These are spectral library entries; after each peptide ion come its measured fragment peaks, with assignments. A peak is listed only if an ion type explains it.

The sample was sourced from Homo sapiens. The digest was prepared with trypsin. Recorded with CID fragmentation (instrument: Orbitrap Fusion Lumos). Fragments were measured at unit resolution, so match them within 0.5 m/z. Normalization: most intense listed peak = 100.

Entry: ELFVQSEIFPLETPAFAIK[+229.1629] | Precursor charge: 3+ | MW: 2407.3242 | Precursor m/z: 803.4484
m/z, I, ion
376.3, 47, y1
377.2, 10, y1 13C
438.3, 42, y6^2
489.2, 78, b4 or y2
560.3, 37, y3
561.3, 14, y3 13C
658.4, 78, y10^2
707.5, 15, y4
717.2, 13, b12^2
722.9, 19, y11-H2O^2
732.1, 100, y11^2
767.3, 8, b13^2
778.5, 12, y5
789.0, 12, y12^2
842.6, 8, b15-H2O^2
853.1, 9, y13^2
875.6, 34, y6
876.6, 23, y6 13C
925.1, 30, b16^2
946.5, 47, b8
947.5, 33, b8 13C
960.7, 65, y15^2 or b17^2
976.6, 10, y7
1017.3, 35, b18^2
1088.6, 9, y8-NH3
1093.6, 54, b9
1094.6, 36, b9 13C
1432.7, 9, b12
1433.7, 9, b12 13C
1533.8, 10, b13
How sure: 99%

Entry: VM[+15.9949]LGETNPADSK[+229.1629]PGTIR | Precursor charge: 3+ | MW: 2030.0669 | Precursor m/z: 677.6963
m/z, I, ion
247.1, 5, b2
360.2, 4, b3
494.4, 7, y7^2
543.3, 9, y5
546.3, 2, b5
551.9, 2, y8^2
635.9, 14, y10^2
644.8, 8, y16^3
692.9, 8, y11^2
736.0, 3, b12-H2O^2
743.5, 17, y12^2
745.4, 3, b12^2
761.3, 2, b7
808.1, 6, y13^2
827.5, 2, y14-H2O^2
836.6, 42, y14^2
884.1, 4, y15-H2O^2
893.1, 100, y15^2
929.4, 1, b9
987.6, 2, y7
How sure: 99%

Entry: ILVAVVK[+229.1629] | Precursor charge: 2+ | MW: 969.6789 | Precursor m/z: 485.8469
m/z, I, ion
199.1, 5, a2
227.1, 14, b2
308.1, 6, b3-H2O
326.2, 15, b3
369.2, 9, a4
372.9, 28, y5^2
376.2, 56, y1
377.2, 6, y1 13C
397.2, 30, b4
398.3, 5, b4 13C
475.3, 100, y2
476.3, 15, y2 13C
477.0, 12, p-H2O^2
496.3, 49, b5
497.3, 9, b5 13C
574.4, 27, y3
575.3, 6, y3 13C
595.4, 34, b6
596.4, 9, b6 13C
645.4, 27, y4
646.4, 5, y4 13C
744.5, 14, y5
745.5, 3, y5 13C
How sure: 99%

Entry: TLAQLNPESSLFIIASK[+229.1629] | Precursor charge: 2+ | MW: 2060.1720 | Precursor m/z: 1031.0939
m/z, I, ion
376.2, 6, y1
463.4, 8, y2
509.3, 5, b5-H2O
534.4, 24, y3
623.3, 9, b6-H2O
624.3, 17, b6-NH3
641.3, 9, b6
647.4, 30, y4
711.0, 5, y11^2
760.5, 12, y5
888.5, 4, y14^2
907.6, 24, y6
924.0, 15, y15^2
1013.5, 9, a10
1107.7, 8, y8
1136.6, 4, b11-H2O
1154.7, 5, b11
1194.8, 13, y9
1195.7, 4, y9 13C
1283.7, 6, b12-H2O
1301.7, 11, b12
1396.8, 7, b13-H2O
1414.9, 14, b13
1420.8, 100, y11
1421.8, 17, y11 13C
1509.9, 4, b14-H2O
1527.9, 11, b14
1534.9, 27, y12
1535.9, 8, y12 13C
1598.8, 4, b15
1648.0, 10, y13
How sure: 99%